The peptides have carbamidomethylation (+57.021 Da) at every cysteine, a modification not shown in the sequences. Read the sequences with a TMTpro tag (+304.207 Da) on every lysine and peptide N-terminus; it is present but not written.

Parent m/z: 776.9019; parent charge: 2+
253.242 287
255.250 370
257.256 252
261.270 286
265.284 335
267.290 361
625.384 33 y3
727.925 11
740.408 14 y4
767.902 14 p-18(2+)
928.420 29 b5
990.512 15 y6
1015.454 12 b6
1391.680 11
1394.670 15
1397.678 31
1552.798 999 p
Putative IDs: {"EESYDSSK": 0.90}
PTMs: only the fixed ones | Explained intensity: 36% | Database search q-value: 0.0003 | Neutral mass: 1551.789 Da

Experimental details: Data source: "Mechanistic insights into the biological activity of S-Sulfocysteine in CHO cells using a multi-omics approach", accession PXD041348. The sample was obtained from Cricetulus griseus. Sample conditions: run type: fraction series; strain: CHO-K1 GS; material: cells; extract: tryptic peptides, high pH reversed-phase fraction; fraction: fraction 1. The enzyme used for digestion was trypsin. Source instrument: timsTOF Pro.